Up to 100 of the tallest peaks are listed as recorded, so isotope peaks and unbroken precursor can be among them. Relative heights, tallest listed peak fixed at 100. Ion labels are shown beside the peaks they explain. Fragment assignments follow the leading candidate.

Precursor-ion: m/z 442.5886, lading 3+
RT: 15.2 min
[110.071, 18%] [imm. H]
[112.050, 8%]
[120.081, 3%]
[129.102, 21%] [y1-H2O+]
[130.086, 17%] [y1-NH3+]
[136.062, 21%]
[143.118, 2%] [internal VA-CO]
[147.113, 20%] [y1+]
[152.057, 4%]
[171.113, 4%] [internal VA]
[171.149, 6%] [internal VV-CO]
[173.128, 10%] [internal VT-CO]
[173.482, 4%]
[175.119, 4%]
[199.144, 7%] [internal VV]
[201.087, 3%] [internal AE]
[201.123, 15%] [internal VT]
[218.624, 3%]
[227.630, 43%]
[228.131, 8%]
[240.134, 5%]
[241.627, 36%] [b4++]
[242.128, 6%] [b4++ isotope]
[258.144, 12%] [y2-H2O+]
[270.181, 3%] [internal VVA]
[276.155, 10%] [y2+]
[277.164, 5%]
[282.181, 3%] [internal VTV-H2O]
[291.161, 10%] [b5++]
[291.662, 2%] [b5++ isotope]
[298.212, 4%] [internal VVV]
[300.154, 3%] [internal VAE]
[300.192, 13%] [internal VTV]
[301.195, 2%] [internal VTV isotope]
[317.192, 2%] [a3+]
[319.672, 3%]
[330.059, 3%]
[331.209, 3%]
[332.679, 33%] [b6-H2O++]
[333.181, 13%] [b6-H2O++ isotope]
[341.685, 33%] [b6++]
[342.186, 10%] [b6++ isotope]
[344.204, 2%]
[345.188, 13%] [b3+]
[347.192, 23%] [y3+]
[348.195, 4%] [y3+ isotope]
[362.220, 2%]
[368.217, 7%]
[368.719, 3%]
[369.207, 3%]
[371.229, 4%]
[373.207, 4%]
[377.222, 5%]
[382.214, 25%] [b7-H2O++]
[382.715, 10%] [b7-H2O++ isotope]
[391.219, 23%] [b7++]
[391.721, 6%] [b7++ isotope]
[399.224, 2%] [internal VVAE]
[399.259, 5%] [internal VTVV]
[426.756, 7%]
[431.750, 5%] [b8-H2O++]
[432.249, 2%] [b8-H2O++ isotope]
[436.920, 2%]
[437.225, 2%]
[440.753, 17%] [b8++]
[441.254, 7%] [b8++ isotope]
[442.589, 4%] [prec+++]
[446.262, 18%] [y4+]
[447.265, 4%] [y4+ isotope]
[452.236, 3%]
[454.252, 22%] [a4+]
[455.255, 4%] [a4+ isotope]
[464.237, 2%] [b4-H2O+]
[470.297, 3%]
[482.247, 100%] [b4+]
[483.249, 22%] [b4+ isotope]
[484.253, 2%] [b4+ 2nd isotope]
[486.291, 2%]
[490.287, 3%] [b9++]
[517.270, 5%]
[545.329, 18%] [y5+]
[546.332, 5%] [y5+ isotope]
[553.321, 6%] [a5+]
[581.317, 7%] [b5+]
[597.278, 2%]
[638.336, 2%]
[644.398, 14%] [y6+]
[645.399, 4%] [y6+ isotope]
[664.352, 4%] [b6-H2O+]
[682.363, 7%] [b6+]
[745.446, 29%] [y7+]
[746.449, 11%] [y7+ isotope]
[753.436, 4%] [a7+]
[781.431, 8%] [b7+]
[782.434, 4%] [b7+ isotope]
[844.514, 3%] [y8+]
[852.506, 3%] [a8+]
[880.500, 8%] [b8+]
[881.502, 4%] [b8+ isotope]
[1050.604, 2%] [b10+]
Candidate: RTSHVTVVVAEK
Match confidence: 0.99
Modified residues: none | Calculated mass: 1324.7463 Da | Precursor mass error: -1.8 ppm | Explained intensity: 82% | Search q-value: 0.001 | Protein match: Large ribosomal subunit protein uL22 (rplV, T0D2Q6) | Position in protein: 102-113 | Taxon: Alicyclobacillus acidoterrestris | Precursor neutral mass: 1324.744 Da

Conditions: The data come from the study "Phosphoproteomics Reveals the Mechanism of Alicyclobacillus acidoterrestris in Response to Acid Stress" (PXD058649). organism=Alicyclobacillus acidoterrestris. Sample details: material: cells; medium: AAM medium. Protein digestion was performed with trypsin. Instrument and fragmentation method: Q Exactive HF, HCD.